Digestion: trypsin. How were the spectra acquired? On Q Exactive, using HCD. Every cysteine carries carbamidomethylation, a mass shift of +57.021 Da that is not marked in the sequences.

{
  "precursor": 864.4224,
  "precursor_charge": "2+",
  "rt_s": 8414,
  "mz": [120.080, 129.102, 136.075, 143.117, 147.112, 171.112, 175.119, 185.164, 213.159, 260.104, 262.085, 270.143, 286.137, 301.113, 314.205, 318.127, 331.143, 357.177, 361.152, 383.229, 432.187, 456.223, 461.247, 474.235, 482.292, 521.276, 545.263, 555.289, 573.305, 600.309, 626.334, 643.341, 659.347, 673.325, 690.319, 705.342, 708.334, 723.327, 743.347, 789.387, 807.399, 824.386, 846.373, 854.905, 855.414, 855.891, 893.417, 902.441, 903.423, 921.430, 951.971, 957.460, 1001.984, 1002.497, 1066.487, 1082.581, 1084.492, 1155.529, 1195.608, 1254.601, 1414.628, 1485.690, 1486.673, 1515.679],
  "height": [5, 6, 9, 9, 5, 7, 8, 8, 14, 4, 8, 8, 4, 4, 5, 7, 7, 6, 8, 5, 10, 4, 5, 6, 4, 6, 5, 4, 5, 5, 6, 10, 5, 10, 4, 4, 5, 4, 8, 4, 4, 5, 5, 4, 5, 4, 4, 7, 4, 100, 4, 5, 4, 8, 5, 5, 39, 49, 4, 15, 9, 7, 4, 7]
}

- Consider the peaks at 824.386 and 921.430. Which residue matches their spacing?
  Between the peaks lies a gap of 97.044, matching proline (P), for which the residue mass is 97.053.

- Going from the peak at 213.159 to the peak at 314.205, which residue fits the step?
  The gap equals 101.046 and corresponds to threonine (T), which has a residue mass of 101.048.

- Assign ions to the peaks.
  y8	921.430
y10	1155.529
y9	1084.492
y11	1254.601
b2	213.159
int(TCVA)	432.187
immonium Y	136.075
y12	1414.628
int(VA-CO)	143.117
a2	185.164
int(TCV)	361.152
int(TC)	262.085
int(CVA)	331.143
y13	1515.679
int(VA)	171.112
y4	521.276
b4	474.235
y1-H2O	129.102
b6-H2O	626.334
b5	573.305
y7	824.386
precursor-H2O++	855.414
b3	314.205
y1	147.112
y9-H2O	1066.487
int(PTS)	286.137
b7	807.399
int(CV)	260.104
y6	723.327
b4-H2O	456.223
b7-H2O	789.387
y8-H2O	903.423
b5-H2O	555.289

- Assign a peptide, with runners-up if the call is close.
  VLTCVAYPTSDCTIK (firm, 99%)

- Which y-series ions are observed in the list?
  y1, y4, y6, y7, y8, y9, y10, y11, y12 and y13.

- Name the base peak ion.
  m/z 921.430: y8, the last 8 residues (PTSDCTIK), charge 1+.

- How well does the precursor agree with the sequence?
  theoretical_mz=864.4208; error=+1.9 ppm.

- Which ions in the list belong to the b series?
  b2, b3, b4, b5 and b7.